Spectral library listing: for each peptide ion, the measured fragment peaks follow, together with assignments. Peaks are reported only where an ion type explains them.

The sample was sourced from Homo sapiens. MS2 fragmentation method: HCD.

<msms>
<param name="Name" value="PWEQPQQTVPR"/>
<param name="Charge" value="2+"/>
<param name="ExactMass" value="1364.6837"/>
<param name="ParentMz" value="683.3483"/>
<mz>159.09 175.12 226.12 255.14 256.14 272.17 284.14 316.13 354.18 371.24 413.18 444.19 468.26 472.29 523.23 541.24 600.34 626.31 674.34 674.84 675.34 728.40 808.43 825.46 936.50 953.51 1064.55 1065.53 1082.56 1268.65</mz>
<I>6 5 2 4 36 21 53 5 2 4 25 6 5 5 2 21 3 2 1 4 6 4 2 100 9 31 2 6 58 10</I>
<ion>"W immonium" "y1" "internal QP" "y2-NH3" "a2" "y2" "b2" "internal WE" "internal QPQ" "y3" "b3" "internal WEQ" "y8-H2O^2" "y4" "b4-H2O" "b4" "y5" "y10-NH3^2" "precursor-H2O^2" "precursor-NH3^2" "precursor-NH3^2 M+1" "y6" "y7-NH3" "y7" "y8-NH3" "y8" "y9-H2O" "y9-NH3" "y9" "y10"</ion>
</msms>
Posterior probability: 99%

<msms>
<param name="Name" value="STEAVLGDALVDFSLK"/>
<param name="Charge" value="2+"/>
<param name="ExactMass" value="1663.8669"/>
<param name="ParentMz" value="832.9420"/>
<mz>120.08 129.10 147.11 161.09 171.08 189.09 201.09 231.10 260.20 286.14 300.12 300.16 302.14 318.13 347.23 357.18 361.17 371.16 389.17 460.24 470.22 488.24 494.30 601.32 609.32 708.39 780.91 821.47 892.51 1007.54 1046.55 1064.56 1177.65 1276.71 1347.75</mz>
<I>3 3 3 5 8 9 5 2 3 2 16 6 4 24 6 5 2 13 59 7 11 22 9 4 15 12 2 8 15 16 2 100 90 31 11</I>
<ion>"F immonium" "y1-H2O" "y1" "a2" "b2-H2O" "b2" "internal EA" "internal TE" "y2" "internal LGD" "b3-H2O" "internal EAV" "internal TEA" "b3" "y3" "internal LGDA" "a4" "b4-H2O" "b4" "a5" "b5-H2O" "b5" "y4" "b6" "y5" "y6" "y15-NH3^2" "y7" "y8" "y9" "y10-H2O" "y10" "y11" "y12" "y13"</ion>
</msms>
Posterior probability: 99%

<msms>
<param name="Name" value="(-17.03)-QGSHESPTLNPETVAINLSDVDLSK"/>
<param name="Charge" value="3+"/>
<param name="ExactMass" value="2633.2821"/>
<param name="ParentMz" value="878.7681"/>
<mz>110.07 129.10 130.09 147.11 173.13 199.11 200.14 201.12 212.10 227.10 228.13 234.14 310.14 328.15 347.23 365.15 393.15 417.16 462.26 494.20 498.26 522.20 561.33 581.23 591.22 609.23 672.30 672.80 676.35 721.83 722.33 763.39 789.31 902.39 920.41 990.51 1006.46 1017.42 1034.45 1103.60 1174.63 1343.60</mz>
<I>4 10 5 7 16 11 5 14 5 23 9 17 69 16 12 5 12 5 16 6 5 16 12 4 6 28 7 7 13 8 10 25 11 9 22 29 5 10 100 18 12 9</I>
<ion>"H immonium" "y1-H2O" "y1-NH3" "y1" "internal TV-CO" "internal PT" "internal LN-CO" "internal TV" "internal NP" "internal PE" "internal LN" "y2" "internal PET-H2O" "internal PET" "y3" "a4" "b4" "internal SDVD" "y4" "a5" "internal PETVA" "b5" "y5" "a6" "b6-H2O" "b6" "b13-H2O^2" "b13-H2O^2 M+1" "y6" "b14-H2O^2" "b14-H2O^2 M+1" "y7" "b8-H2O" "b9-H2O" "b9" "y9" "a10" "b10-NH3" "b10" "y10" "y11" "b13-H2O"</ion>
</msms>
Posterior probability: 99%

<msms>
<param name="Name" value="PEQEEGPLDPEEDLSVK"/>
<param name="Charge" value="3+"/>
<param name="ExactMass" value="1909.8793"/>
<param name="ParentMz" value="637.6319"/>
<mz>129.10 130.09 147.11 185.09 199.11 213.09 227.10 240.10 246.18 258.11 284.12 326.17 333.21 355.16 369.14 383.19 387.15 446.30 449.73 458.73 471.17 484.20 516.25 561.33 595.24 613.25 652.26 670.27 690.37 801.40 819.41 880.41 916.46 995.43 1031.49</mz>
<I>3 4 7 3 12 4 23 3 3 6 4 24 7 20 3 28 5 14 6 100 11 15 11 8 9 24 14 38 26 4 18 8 71 25 14</I>
<ion>"y1-H2O" "y1-NH3" "y1" "internal DP-CO" "a2" "internal DP" "b2" "internal EQ-H2O" "y2" "internal EQ" "internal EGP" "internal PLD" "y3" "b3" "internal EQE-H2O" "internal GPLD" "internal EQE" "y4" "y8-H2O^2" "y8^2" "internal DPEE" "b4" "y9^2" "y5" "b5-H2O" "b5" "b6-H2O" "b6" "y6" "y7-H2O" "y7" "b8" "y8" "b9" "y9"</ion>
</msms>
Posterior probability: 99%